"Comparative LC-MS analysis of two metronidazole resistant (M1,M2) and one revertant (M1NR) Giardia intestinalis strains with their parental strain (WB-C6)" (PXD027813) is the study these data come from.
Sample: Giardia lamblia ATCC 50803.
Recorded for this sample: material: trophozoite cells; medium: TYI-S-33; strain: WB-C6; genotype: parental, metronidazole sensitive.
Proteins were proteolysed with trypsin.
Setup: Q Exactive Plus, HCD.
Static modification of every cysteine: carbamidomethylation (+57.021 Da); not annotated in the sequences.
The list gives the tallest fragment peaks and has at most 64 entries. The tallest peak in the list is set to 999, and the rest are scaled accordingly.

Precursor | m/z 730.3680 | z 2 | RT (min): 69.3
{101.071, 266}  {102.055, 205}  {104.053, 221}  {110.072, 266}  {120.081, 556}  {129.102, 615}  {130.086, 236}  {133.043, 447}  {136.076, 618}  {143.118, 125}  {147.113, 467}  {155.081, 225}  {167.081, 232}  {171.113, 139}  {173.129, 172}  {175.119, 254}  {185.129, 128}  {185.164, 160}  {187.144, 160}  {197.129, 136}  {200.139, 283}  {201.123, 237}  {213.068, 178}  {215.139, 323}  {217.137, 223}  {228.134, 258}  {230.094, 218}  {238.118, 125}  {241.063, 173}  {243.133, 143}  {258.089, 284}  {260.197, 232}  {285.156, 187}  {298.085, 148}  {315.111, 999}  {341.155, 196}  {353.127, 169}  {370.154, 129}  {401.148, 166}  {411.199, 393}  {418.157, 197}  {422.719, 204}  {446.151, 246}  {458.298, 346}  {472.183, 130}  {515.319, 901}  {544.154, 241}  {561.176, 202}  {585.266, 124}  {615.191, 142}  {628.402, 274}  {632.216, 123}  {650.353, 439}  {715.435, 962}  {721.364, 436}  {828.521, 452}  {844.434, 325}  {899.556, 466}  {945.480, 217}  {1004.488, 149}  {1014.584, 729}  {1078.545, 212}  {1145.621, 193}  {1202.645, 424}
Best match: CPGMDAISIGPTIK, confident, 99%
Modified residues: only the fixed ones
Formula: C62H106N16O20S2
Mass error: +0.3 ppm
Share of listed intensity explained: 65%
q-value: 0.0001
From protein: Aminoacyl-histidine dipeptidase (GL50803_008407, A8BS90)
Neutral mass: 1458.721 Da
Labelled peaks: 147.113 [y1], 260.197 [y2], 458.298 [y4], 515.319 [y5], 628.402 [y6], 715.435 [y7], 828.521 [y8], 899.556 [y9], 1014.584 [y10], 1145.621 [y11], 1202.645 [y12], 650.353 [y13++], 258.089 [b2], 315.111 [b3], 446.151 [b4], 561.176 [b5], 632.216 [b6], 129.102 [y1-H2O], 130.086 [y1-NH3], 133.043 [a1], 230.094 [a2], 418.157 [a4], 721.364 [prec-H2O++], 143.118 [internal IG-CO], 155.081 [internal PG], 171.113 [internal IG], 173.129 [internal IS-CO], 185.129 [internal AI], 187.144 [internal TI-CO], 197.129 [internal TI-H2O], 201.123 [internal IS], 215.139 [internal TI], 401.148 [internal PGMD], 472.183 [internal PGMDA], 585.266 [internal PGMDAI], 104.053 [imm M]